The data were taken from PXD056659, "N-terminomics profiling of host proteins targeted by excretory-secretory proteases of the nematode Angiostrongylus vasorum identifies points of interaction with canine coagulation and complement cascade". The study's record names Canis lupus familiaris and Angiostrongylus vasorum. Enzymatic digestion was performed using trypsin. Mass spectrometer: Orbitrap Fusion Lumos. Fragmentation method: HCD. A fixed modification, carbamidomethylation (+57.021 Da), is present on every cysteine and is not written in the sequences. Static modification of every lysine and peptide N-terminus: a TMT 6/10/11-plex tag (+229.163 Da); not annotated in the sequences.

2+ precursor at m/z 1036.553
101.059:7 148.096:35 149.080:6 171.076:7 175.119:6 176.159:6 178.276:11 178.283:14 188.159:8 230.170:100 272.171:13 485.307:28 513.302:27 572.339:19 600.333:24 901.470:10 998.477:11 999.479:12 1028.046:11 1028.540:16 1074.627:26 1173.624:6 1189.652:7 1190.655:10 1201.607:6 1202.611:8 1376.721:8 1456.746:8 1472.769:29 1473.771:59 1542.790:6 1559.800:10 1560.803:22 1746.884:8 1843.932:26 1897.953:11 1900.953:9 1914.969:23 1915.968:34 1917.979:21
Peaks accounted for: 175.119: y1 | 230.170: cleaved tag | 272.171: y2 | 485.307: a2 | 513.302: b2 | 572.339: a3 | 600.333: b3 | 998.477: b7 | 999.479: b7 iso1 | 1028.046: precursor-NH3(2+) | 1028.540: precursor-NH3(2+) iso1 | 1074.627: y7 | 1189.652: y8 | 1190.655: y8 iso1 | 1472.769: y11 | 1559.800: y12
Possible identities:
1. PWSPGEDICTAKPR 0.90
Intensity explained: 49% | Backbone bonds with an ion: 6 of 13 | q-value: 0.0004 | Observed mass: 2071.091 Da | Cleavage: one end was not made by the enzyme | Order not fixed by the main ion series: P1-W2, P4-E6, I8-K12